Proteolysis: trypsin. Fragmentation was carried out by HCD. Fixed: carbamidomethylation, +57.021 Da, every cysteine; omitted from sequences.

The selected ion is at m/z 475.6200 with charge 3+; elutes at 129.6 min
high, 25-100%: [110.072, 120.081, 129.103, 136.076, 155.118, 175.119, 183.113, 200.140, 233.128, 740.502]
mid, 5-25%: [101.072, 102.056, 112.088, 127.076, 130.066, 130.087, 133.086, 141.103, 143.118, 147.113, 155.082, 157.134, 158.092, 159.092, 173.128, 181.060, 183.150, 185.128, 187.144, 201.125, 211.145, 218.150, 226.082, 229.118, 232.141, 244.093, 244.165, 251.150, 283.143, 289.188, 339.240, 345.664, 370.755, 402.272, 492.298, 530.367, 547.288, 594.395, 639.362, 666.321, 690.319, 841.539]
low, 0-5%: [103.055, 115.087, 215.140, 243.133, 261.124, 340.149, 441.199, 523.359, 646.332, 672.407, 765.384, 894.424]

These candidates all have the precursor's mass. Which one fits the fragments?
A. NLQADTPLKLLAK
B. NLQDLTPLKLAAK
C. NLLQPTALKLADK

Chosen: B (NLQDLTPLKLAAK). Totals of matched b and y ions: 2 for A, 7 for B and 1 for C.

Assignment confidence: almost certain, 99%
Annotated peaks:
147.113	y1
218.150	y2
289.188	y3
402.272	y4
530.367	y5
740.502	y7
370.755	y7^2+
129.103	y1-18
130.087	y1-17
201.125	y2-17
765.384	b7-17
200.140	a2
339.240	int PLK
523.359	int PLKLA
594.395	int PLKLAA
101.072	Q immonium